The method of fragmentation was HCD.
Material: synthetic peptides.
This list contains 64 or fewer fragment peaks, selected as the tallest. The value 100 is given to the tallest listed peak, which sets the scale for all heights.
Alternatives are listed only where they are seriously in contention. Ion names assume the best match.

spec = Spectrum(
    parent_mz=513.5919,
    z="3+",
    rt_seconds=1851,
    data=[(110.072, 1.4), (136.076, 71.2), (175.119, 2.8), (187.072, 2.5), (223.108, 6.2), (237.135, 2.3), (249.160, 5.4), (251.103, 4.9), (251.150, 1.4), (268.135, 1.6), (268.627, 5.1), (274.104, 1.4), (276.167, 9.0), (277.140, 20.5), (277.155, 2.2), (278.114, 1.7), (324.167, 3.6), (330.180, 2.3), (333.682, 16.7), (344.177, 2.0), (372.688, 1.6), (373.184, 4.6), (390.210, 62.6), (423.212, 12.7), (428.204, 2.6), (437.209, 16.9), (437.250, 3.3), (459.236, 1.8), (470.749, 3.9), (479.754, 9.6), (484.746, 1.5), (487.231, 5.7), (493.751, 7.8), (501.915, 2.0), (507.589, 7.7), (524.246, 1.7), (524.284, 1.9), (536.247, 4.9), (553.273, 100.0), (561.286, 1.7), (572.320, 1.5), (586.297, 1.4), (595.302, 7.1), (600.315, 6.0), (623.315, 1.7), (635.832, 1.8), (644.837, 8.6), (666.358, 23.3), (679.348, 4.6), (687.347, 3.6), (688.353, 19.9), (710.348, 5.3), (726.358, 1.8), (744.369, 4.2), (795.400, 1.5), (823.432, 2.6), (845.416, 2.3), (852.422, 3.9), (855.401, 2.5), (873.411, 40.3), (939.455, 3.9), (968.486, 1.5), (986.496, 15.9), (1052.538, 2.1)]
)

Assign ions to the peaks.
y_1 +R (175.119), y_2 +T (276.167), y_3 +N (390.210), y_4 +Y (553.273), y_4++ (277.140), y_5 +L (666.358), y_5++ (333.682), y_6 +E (795.400), y_7 +G (852.422), y_8 +S (939.455), y_9 +L (1052.538), y_10++ +H (595.302), y_11++ +V (644.837), y_12++ +S (688.353), b_2 +YS (251.103), b_4 +VH (487.231), b_5 +L (600.315), b_6 +S (687.347), b_6++ (344.177), b_7 +G (744.369), b_7++ (372.688), b_8 +E (873.411), b_8++ (437.209), b_9 +L (986.496), b_9++ (493.751), y_3-NH3 (373.184), y_4-NH3 (536.247), y_4-H2O++ (268.135), y_4-NH3++ (268.627), y_10-H2O++ (586.297), y_11-H2O++ (635.832), y_12-H2O++ (679.348), b_7-H2O (726.358), b_8-H2O (855.401), b_8-H2O++ (428.204), b_9-H2O (968.486), b_9-H2O++ (484.746), a_2 (223.108), a_4 (459.236), a_5 (572.320), a_8 (845.416), precursor-H2O+++ (507.589), int(GE) (187.072), int(VH) (237.135), int(LY-CO) (249.160), int(HL) (251.150), int(SGE) (274.104), int(LY) (277.155), int(YN) (278.114), int(SVH) (324.167), int(SVHL) (437.250), imm(H) (110.072), imm(Y) (136.076)

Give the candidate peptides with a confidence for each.
YSVHLSGELYNTR (very high)